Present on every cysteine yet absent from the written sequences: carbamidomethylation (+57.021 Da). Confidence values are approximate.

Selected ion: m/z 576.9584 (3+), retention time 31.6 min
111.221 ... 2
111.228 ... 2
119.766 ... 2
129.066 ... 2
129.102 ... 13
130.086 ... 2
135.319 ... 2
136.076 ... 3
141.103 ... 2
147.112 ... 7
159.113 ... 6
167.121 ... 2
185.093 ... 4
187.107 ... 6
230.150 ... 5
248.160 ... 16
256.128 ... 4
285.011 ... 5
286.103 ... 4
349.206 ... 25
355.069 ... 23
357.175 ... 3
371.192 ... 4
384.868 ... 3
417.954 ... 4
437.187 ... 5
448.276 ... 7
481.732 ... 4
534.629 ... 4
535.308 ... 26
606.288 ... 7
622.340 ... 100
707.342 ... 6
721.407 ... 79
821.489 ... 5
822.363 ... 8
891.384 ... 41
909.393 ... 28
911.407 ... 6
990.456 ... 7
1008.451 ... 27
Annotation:
- y1-H2O, 129.102
- y1-NH3, 130.086
- immonium Y, 136.076
- y1, 147.112
- internal-SV-CO, 159.113
- internal-SV, 187.107
- y2-H2O, 230.150
- y2, 248.160
- y3, 349.206
- y4, 448.276
- y5, 535.308
- b5, 606.288
- y6, 622.340
- y7, 721.407
- b7, 822.363
- b8-H2O, 891.384
- b8, 909.393
- b9-H2O, 990.456
Peptide call: KGYQETDSVVSSVTTK [near certain, 99%]
Mods: none
Molecular formula: C73H121N19O29
Calculated monoisotopic mass: 1727.8578 Da
Precursor mass error: -2.5 ppm
Matched intensity: 76%
Bonds covered: 10 of 15
From protein: P2X purinoceptor 4 (P2RX4, Q99571)
Organism: Homo sapiens

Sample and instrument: Source organism: Homo sapiens. Fragmentation used: HCD.